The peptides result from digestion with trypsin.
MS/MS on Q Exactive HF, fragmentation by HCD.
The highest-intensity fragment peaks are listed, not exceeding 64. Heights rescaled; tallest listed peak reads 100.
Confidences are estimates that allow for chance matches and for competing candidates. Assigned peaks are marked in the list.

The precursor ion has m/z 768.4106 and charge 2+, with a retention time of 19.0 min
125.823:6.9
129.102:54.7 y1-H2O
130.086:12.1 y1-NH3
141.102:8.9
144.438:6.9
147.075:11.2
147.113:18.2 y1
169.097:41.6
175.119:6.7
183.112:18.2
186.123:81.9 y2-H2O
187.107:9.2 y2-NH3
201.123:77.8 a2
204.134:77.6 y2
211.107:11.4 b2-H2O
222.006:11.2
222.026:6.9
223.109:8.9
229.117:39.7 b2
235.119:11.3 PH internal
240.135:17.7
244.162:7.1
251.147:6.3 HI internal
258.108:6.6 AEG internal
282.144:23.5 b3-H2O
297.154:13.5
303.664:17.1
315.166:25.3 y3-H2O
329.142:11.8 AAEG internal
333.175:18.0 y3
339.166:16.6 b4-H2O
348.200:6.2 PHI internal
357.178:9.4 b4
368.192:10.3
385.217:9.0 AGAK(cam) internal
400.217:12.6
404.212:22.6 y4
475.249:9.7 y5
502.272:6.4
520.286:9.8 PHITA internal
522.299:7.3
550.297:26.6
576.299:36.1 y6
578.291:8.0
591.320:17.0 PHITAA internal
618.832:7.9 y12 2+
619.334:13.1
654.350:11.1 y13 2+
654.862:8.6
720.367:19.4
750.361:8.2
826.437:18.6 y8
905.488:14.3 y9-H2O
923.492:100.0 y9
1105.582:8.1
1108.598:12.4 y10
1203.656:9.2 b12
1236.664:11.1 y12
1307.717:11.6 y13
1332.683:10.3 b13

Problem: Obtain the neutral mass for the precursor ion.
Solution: Take the m/z, subtract 1.00728, multiply what remains by 2, and you get 1534.807 Da.

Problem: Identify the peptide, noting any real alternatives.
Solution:
1. EVAGAK(cam)PHITAAEGK, probability 0.90